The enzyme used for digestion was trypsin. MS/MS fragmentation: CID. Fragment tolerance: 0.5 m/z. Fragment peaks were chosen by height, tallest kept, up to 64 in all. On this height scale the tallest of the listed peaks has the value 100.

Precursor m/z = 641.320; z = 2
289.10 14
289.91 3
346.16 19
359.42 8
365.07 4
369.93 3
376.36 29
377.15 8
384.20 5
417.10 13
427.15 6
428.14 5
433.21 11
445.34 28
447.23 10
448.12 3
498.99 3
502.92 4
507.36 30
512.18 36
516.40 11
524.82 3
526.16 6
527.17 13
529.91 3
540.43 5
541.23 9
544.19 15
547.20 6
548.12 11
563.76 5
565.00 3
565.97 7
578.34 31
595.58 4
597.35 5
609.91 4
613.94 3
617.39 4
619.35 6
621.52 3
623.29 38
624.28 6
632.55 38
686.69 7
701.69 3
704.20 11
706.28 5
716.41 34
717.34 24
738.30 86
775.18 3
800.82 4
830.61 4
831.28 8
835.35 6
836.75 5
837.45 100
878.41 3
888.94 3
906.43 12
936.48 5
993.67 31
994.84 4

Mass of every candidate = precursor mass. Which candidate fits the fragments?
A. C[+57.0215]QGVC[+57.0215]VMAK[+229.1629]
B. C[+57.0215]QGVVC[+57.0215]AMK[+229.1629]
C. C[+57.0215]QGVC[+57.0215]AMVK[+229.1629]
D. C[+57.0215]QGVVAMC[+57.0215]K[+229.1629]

B (C[+57.0215]QGVVC[+57.0215]AMK[+229.1629]).

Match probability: 0.99
Explained peaks: 289.10 b2, 346.16 b3, 359.42 y1-17, 376.36 y1, 427.15 b4-18, 445.34 b4, 507.36 y2, 527.17 b5-17, 544.19 b5, 578.34 y3, 632.55 precursor-18^2, 704.20 b6, 738.30 y4, 837.45 y5, 878.41 a8, 906.43 b8, 936.48 y6, 993.67 y7, 994.84 y7 iso1